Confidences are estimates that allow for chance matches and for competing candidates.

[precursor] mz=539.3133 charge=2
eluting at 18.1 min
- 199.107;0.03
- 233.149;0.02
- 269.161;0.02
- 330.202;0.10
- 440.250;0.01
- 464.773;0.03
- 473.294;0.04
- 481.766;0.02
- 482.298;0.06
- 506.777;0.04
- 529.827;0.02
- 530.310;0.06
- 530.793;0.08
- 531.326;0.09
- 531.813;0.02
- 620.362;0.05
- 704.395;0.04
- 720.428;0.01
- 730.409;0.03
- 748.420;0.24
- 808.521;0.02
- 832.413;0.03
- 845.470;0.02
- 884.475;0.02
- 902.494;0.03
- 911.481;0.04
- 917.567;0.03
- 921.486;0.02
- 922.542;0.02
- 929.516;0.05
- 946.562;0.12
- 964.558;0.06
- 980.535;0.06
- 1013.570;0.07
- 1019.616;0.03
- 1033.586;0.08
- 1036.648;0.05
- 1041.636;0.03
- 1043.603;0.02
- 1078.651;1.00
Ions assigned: y2 233.15 | y3 330.20 | b2 199.11 | b5 620.36 | b6 748.42 | b7 845.47 | y4-H2O 440.25 | b6-H2O 730.41 | a6 720.43 | parent-H2O 2+ 530.31 | parent-NH3 2+ 530.79
Rank 1: TPRHKQPTL
Assignment confidence: near certain
Modified residues: none
Molecular formula: C47H80N16O13
Calculated monoisotopic mass: 1076.6091 Da
Species: Homo sapiens
Order not shown by the fragments: T1-P2, R3-K5, T8-L9

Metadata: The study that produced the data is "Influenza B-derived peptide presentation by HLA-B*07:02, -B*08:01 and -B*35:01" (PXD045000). Material from Homo sapiens was analysed. Recorded for this sample: strain: C1R.B*07:02; material: B-lymphoblastoid cells; genotype: transfected with HLA-B*07:02; treatment: uninfected; extract: HLA class I peptides immunopurified with W6/32 antibody; fraction: pool 8. Keep in mind that nobody digested this sample with a protease before measuring it. Instrument = Q Exactive.